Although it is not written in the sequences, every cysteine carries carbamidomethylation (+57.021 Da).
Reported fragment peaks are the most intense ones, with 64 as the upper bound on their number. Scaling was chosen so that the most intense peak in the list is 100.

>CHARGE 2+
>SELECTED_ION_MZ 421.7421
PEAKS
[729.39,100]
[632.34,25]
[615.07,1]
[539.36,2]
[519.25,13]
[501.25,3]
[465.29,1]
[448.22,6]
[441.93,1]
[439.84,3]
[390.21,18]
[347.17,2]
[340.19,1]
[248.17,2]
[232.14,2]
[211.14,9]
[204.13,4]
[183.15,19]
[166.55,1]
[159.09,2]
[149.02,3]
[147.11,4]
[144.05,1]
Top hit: LPLEWGK
ID confidence: 99%
Theoretical neutral mass: 841.4698 Da | Error: -0.2 ppm | Intensity explained: 88% | Protein: Arginase (argn-1, A0A1X7RC97) | Species: Caenorhabditis elegans | Neutral mass: 841.470 Da | Order not fixed by the main ion series: none
Annotated peaks:
y1 147.11
W immonium 159.09
a2 183.15
y2 204.13
b2 211.14
y3 390.21
y4-H2O 501.25
y4 519.25
y5 632.34
y6 729.39

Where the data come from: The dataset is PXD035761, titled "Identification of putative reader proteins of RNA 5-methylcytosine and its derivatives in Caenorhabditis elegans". The sample derives from Caenorhabditis elegans. RNA pulldown study to find proteins that read 5-methylcytosine (m5C) and its oxidised derivatives (hm5C, hm5Cm, f5C) in C. elegans. Biotinylated RNA baits carrying modified cytosines in single-strand, double-strand and loop contexts were incubated with whole-worm lysates from gravid adults, with beads-only and unmodified-C baits as controls, in biological triplicate. Recorded for this sample: material: whole worm lysate, RNA bait pulldown; time: gravid adult; medium: NGM plates with E. coli HB101. Protease: trypsin. Spectrometer: Q Exactive. The software merged each recognised isotope cluster into one peak at charge 1.